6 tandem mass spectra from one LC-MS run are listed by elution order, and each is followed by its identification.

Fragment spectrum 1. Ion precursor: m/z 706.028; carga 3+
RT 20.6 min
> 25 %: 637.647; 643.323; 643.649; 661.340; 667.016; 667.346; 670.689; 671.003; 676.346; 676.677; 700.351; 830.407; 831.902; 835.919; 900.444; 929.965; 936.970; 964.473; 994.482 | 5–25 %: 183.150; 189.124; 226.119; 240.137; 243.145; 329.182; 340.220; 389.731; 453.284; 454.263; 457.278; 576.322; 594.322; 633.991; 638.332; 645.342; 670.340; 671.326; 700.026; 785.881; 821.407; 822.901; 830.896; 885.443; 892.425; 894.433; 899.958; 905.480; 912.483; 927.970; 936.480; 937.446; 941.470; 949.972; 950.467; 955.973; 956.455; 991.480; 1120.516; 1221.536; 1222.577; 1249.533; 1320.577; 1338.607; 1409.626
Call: KEAKHIAEEADRKYEEVA (fairly high)
Modified residues: none
Observed mass: 2115.062 Da
Stretches of unproven order: H5-I6, E8-E15, V17-A18
Identified fragments:
y2+: 189.124
y11+: 1338.607
y12+: 1409.626
y14++: 830.407
y15++: 894.433
y16++: 929.965
y17++: 994.482
b3+: 329.182
b4+: 457.278
b7++: 389.731
b15++: 899.958
b16++: 964.473
y8-H2O+: 991.480
y14-H2O++: 821.407
y15-H2O++: 885.443
b2-H2O+: 240.137
b5-H2O+: 576.322
b16-NH3++: 955.973
precursor-H2O+++: 700.026
precursor-NH3+++: 700.351

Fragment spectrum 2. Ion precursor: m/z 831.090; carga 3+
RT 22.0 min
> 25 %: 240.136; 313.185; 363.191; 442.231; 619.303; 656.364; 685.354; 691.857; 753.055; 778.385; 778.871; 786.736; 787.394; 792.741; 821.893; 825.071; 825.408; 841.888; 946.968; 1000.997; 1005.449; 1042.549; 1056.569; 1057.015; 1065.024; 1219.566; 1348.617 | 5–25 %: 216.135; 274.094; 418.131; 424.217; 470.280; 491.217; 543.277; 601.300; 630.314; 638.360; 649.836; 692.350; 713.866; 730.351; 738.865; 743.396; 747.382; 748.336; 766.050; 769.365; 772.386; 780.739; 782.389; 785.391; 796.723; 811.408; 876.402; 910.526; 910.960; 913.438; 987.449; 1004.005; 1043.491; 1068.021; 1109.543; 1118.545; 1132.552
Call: RLRLREDENAEPVGTTYQKTD (fairly high)
Modified residues: none
Observed mass: 2490.248 Da
Stretches of unproven order: R1-D7, E8-E11, P12-V13, G14-Y17, K19-D21
Identified fragments:
y3+: 363.191
y8+: 913.438
y10+: 1109.543
b7++: 470.280
b11++: 691.857
b17++: 1000.997
b18++: 1065.024
b16-NH3++: 910.960
precursor-H2O+++: 825.071
precursor-NH3+++: 825.408
PVGTTY internal: 619.303

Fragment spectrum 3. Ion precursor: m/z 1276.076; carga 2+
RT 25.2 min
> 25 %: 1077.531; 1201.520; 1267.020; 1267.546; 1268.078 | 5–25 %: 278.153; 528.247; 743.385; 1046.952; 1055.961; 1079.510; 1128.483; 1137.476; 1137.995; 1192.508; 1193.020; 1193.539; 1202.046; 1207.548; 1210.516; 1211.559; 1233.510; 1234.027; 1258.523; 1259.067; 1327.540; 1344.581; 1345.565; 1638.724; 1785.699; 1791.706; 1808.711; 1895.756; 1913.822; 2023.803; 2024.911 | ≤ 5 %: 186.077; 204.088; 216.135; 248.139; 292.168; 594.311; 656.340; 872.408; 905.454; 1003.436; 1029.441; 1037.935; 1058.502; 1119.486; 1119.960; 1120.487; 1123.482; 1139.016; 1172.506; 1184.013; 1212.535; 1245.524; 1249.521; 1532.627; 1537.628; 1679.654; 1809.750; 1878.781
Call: QFTSSTSYNRGDSTFESKSYKM (fairly high)
Modified residues: none
Observed mass: 2550.137 Da
Stretches of unproven order: Q1-D12, S13-F15, K21-M22
Identified fragments:
y2+: 278.153
y4+: 528.247
y5+: 656.340
y6+: 743.385
y7+: 872.408
y10+: 1207.548
b12+: 1344.581
b19++: 1055.961
b11-H2O+: 1211.559
b11-NH3+: 1212.535
b12-NH3+: 1327.540
b17-NH3+: 1878.781
b18-H2O++: 1003.436
b19-H2O++: 1046.952
b20-H2O++: 1128.483
b21-NH3++: 1193.020
a2+: 248.139
precursor-NH3++: 1267.546

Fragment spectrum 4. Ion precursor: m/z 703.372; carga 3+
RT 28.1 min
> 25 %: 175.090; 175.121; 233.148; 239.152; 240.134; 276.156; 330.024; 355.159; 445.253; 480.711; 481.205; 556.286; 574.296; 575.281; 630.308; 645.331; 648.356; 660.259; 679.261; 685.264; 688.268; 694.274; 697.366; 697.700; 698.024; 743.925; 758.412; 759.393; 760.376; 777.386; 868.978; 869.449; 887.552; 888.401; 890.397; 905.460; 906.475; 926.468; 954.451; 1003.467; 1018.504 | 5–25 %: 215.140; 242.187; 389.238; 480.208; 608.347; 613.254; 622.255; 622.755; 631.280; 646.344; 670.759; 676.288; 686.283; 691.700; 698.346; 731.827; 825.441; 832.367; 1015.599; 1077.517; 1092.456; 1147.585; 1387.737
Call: QKDSYVGDEAQSKRGILTL (fairly high)
Modified residues: none
Observed mass: 2107.094 Da
Stretches of unproven order: Q1-K2, G7-D8, E9-A10, S12-L17, T18-L19
Identified fragments:
y2+: 233.148
y8+: 887.552
y9+: 1015.599
y11++: 608.347
y13+: 1387.737
y14++: 743.925
y15++: 825.441
y16++: 868.978
y17++: 926.468
y2-H2O+: 215.140
b2-H2O+: 239.152
b2-NH3+: 240.134
b3-NH3+: 355.159
b7-H2O+: 760.376
precursor-H2O+++: 697.366
precursor-NH3+++: 697.700

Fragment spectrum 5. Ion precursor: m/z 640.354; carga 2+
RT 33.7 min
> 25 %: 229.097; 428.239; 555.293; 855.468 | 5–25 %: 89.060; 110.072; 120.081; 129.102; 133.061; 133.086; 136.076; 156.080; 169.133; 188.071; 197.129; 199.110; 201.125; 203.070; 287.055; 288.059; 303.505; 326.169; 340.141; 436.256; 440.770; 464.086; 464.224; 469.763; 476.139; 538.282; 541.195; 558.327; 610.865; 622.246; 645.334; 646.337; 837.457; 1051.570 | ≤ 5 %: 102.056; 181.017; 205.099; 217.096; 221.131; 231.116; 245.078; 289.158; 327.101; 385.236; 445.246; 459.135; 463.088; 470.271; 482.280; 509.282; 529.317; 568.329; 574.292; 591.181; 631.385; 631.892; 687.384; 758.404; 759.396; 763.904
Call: DLPVPAEGVRNI (fairly high)
Modified residues: none
Observed mass: 1278.693 Da
Stretches of unproven order: D1-L2, G8-I12
Identified fragments:
y5+: 558.327
y6+: 687.384
y7+: 758.404
y8+: 855.468
y8++: 428.239
y10+: 1051.570
b3+: 326.169
y8-H2O+: 837.457
a2+: 201.125
immonium E: 102.056

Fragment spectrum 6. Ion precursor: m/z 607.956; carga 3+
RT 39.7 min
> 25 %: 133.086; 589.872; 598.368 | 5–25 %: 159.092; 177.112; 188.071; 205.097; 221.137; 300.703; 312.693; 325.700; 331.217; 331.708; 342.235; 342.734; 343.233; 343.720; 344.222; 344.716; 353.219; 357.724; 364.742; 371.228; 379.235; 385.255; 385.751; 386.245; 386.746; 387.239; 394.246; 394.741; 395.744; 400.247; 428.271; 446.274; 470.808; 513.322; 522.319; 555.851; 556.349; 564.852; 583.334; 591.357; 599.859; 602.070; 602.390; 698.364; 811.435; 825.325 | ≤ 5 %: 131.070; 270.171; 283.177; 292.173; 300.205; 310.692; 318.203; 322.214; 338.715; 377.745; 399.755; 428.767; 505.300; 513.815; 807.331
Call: HTDDELNWLDHGRTL (fairly high)
Modified residues: none
Observed mass: 1820.846 Da
Stretches of unproven order: H1-N7, G12-L15
Identified fragments:
y4+: 446.274
y5+: 583.334
y5++: 292.173
y6+: 698.364
y7+: 811.435
b7+: 825.325
b7-H2O+: 807.331
immonium W: 159.092

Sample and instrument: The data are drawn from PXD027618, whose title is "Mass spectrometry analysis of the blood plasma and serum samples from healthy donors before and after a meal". Species: Homo sapiens. Healthy donors gave serum before a meal and 3, 5, 7 and 9 h after a meal to follow how microbiota-derived (non-human) peptides in the bloodstream change over time after food intake. Serum peptidomes were searched against a combined human and human-microbiota protein database. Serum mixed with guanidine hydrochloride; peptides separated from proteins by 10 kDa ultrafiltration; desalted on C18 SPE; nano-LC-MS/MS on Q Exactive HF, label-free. Recorded for this sample: material: blood serum; clinical group: healthy; extract: endogenous peptides (below 10 kDa ultrafiltrate, C18 desalted). The experiment did not involve protease digestion of the sample. Note that the instrument was Q Exactive HF.